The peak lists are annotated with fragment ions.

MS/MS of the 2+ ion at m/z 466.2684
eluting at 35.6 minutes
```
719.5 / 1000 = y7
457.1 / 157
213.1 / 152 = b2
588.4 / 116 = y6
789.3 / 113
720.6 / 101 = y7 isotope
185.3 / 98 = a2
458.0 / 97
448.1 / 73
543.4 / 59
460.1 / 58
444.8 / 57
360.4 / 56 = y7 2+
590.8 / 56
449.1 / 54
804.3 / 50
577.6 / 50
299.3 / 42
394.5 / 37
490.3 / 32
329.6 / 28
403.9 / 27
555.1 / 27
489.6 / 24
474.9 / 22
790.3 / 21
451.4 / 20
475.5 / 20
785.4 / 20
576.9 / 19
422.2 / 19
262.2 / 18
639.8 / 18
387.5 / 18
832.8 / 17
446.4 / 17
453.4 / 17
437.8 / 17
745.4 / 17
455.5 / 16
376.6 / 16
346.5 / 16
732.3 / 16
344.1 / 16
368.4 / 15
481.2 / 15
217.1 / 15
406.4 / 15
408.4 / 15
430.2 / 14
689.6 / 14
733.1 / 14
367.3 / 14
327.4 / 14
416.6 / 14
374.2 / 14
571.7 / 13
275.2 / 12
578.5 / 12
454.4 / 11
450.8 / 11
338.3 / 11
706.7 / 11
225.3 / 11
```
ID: VIMIEAGAK (0.99)
Mods: none
Molecular formula: C41H74N10O12S
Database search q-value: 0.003
Protein match: Polyribonucleotide nucleotidyltransferase (pnp, A0A1M6CEG3)
Organism: Butyrivibrio fibrisolvens
Stretches of unproven order: V1-I2, I4-K9

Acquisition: Protease for the digest: trypsin. Fragmentation technique: CID. MS2 resolution: low (0.5 m/z tolerance).